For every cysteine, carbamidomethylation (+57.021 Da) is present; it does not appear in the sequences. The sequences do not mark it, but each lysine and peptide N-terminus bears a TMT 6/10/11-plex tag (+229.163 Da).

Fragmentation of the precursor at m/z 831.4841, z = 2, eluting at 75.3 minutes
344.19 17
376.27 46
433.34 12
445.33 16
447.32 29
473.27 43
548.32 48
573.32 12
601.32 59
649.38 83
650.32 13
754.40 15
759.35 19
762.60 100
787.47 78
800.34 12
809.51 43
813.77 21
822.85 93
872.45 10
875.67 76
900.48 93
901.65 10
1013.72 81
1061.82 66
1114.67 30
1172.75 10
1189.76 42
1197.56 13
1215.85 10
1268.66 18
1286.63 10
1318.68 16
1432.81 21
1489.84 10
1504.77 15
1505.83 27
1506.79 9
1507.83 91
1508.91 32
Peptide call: NEQWLLTTAK
Confidence: 0.99
Other possibilities: none close
Calculated mass: 1660.9554 Da
Mass error: -1.1 ppm
Backbone bonds with an ion: 9 of 9
Residues the ladder does not order: none
Ions assigned: 344.19 = b1; 376.27 = y1; 445.33 = a2; 447.32 = y2; 473.27 = b2; 548.32 = y3; 573.32 = a3; 601.32 = b3; 649.38 = y4; 650.32 = y4 iso1; 759.35 = a4; 762.60 = y5; 787.47 = b4; 822.85 = p-H2O 2+; 872.45 = a5; 875.67 = y6; 900.48 = b5; 901.65 = b5 iso1; 1013.72 = b6; 1061.82 = y7; 1114.67 = b7; 1172.75 = y8-NH3; 1189.76 = y8; 1268.66 = b9-H2O; 1286.63 = b9; 1318.68 = y9

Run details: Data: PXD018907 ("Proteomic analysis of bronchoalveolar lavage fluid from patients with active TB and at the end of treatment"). Source species: Homo sapiens. Experimental condition: material: bronchoalveolar lavage fluid supernatant; mixed groups: active TB pretreatment and end of treatment in one TMT set; extract: albumin and IgG depleted, C18 StageTip fractionated peptides; fraction: fraction 6. Enzyme: trypsin. The measurements used Orbitrap Fusion Lumos as the mass spectrometer and CID for fragmentation. Fragment tolerance: 0.5 m/z.